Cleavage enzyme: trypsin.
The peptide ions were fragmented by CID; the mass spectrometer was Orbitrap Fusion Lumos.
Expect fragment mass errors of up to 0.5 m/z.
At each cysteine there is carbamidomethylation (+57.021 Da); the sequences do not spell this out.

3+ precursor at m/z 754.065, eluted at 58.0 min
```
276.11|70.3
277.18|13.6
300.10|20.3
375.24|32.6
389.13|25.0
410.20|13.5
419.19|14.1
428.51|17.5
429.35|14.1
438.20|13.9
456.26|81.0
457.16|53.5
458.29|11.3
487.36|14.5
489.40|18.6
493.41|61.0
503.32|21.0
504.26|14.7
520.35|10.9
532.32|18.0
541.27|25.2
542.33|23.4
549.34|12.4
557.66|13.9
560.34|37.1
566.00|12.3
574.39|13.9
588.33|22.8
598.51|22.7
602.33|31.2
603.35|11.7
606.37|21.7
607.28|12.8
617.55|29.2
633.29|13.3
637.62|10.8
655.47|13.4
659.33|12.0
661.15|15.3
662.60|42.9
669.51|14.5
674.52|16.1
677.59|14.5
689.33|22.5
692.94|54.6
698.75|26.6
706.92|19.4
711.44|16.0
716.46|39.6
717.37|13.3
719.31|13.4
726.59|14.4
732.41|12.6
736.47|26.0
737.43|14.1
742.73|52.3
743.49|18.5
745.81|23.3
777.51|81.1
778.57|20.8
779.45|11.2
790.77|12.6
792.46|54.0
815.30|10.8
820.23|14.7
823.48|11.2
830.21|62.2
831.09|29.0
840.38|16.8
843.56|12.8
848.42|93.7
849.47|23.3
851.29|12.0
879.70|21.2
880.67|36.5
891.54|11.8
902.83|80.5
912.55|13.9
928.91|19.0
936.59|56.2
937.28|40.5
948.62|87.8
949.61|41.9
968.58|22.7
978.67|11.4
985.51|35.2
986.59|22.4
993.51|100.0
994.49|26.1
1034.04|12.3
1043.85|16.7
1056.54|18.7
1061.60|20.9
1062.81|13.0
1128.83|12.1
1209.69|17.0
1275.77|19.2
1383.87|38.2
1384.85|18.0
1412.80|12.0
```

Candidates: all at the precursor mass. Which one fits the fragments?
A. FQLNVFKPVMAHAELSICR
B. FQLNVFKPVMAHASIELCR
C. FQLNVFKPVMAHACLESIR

C
The b and y ion matches total 20 for A, 20 for B and 23 for C.

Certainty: very high, 99%
Peak identities:
- 276.11: b2
- 375.24: y3
- 493.41: y8(2+)
- 503.32: b4
- 504.26: y4
- 574.39: a5
- 602.33: b5
- 603.35: b5 M+1
- 662.60: y17(3+)
- 706.92: b12(2+)
- 732.41: b6-17
- 742.73: b13(2+)
- 777.51: y6
- 778.57: y6 M+1
- 830.21: y14(2+)
- 848.42: y7
- 849.47: y7 M+1
- 879.70: y15(2+)
- 936.59: y16(2+)
- 985.51: y8
- 986.59: y8 M+1
- 993.51: y17(2+)
- 1056.54: y9
- 1275.77: b11
- 1412.80: b12